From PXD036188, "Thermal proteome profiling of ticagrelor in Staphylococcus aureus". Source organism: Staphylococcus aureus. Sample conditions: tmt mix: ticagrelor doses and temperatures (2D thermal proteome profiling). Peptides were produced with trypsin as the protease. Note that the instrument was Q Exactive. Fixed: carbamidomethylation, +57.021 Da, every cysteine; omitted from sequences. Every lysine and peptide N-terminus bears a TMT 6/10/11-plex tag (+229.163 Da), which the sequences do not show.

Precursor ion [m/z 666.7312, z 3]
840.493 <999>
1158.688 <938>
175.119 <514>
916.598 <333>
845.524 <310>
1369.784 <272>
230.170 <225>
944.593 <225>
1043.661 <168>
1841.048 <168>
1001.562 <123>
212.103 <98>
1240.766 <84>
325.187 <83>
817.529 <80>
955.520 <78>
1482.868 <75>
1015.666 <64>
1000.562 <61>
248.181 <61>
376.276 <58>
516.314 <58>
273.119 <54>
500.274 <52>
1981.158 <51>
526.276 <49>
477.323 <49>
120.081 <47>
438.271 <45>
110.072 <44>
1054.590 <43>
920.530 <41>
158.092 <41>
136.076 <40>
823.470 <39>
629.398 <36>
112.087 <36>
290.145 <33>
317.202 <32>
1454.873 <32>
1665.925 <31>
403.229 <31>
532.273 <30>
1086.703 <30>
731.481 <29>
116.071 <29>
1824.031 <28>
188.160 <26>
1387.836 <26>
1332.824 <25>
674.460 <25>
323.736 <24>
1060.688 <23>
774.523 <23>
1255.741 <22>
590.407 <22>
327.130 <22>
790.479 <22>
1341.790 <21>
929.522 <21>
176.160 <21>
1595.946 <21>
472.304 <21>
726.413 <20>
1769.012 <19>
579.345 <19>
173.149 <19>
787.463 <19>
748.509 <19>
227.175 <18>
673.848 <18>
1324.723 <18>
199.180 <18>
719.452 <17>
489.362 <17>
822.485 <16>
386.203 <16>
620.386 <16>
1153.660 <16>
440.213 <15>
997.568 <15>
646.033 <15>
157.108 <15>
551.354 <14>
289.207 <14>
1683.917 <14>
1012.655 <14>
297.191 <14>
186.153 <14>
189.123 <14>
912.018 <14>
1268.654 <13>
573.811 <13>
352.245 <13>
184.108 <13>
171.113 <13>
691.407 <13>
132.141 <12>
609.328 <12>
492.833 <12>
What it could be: {"SKGNVVDPNILIDR": "99%"}
Precursor mass error: +2.1 ppm
Bonds covered: 13 of 13
Protein match: Methionine--tRNA ligase (metG, P67578)
Species: Staphylococcus aureus
Residues whose order the peaks leave open: none
Matched peaks: 112.087: imm R-17, 157.108: y(1)-18, 158.092: y(1)-17, 175.119: y(1), 184.108: PN-28 internal, 199.180: IL-28 internal, 212.103: PN internal, 227.175: IL internal, 230.170: tag ion, 273.119: y(2)-17, 289.207: a(1), 290.145: y(2), 317.202: b(1), 325.187: PNI internal, 327.130: DPN internal, 386.203: y(3)-17, 403.229: y(3), 438.271: PNIL internal, 440.213: DPNI internal, 516.314: y(4), 551.354: PNILI internal, 629.398: y(5), 674.460: b(2), 726.413: y(6)-17, 731.481: b(3), 817.529: a(4), 822.485: y(7)-18, 823.470: y(7)-17, 840.493: y(7), 845.524: b(4), 916.598: a(5), 944.593: b(5), 955.520: y(8), 1015.666: a(6), 1043.661: b(6), 1054.590: y(9), 1153.660: y(10), 1158.688: b(7), 1255.741: b(8), 1324.723: y(12), 1341.790: a(9), 1369.784: b(9), 1454.873: a(10), 1482.868: b(10), 1595.946: b(11)